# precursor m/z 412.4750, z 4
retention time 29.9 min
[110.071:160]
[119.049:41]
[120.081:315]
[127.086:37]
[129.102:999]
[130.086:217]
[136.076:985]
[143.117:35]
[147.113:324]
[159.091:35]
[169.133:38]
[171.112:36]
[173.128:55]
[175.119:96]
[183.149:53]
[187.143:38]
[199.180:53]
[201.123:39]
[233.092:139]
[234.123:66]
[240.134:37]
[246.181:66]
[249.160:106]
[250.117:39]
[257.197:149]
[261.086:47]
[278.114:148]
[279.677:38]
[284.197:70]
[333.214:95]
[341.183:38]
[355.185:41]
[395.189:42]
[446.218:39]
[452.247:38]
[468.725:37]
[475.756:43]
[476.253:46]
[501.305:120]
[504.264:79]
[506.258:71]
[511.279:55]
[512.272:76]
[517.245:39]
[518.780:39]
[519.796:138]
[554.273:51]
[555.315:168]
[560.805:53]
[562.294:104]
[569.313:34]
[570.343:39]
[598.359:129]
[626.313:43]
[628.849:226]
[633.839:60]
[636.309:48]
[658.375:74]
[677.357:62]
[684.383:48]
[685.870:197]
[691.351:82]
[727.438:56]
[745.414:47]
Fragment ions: 147.113 (y1), 246.181 (y2), 333.214 (y3), 501.305 (y5), 598.359 (y6), 519.796 (y9++), 555.315 (y10++), 628.849 (y11++), 685.870 (y12++), 129.102 (y1-H2O), 130.086 (y1-NH3), 511.279 (y9-NH3++), 677.357 (y12-NH3++), 249.160 (a2), 250.117 (internal YN-CO), 278.114 (internal YN), 452.247 (internal PPASV), 512.272 (internal FAHR), 110.071 (H immonium), 120.081 (F immonium), 136.076 (Y immonium)
Best candidate: IYNFAHRFPPASVK
Confidence in the match: high
Modified residues: none
Molecular formula: C79H115N21O18
Precursor mass error: -1.2 ppm
Bond coverage: 9 of 13

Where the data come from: Sample conditions: run type: standard. Precursor fragmentation: HCD. Sample: chemically synthesised peptides.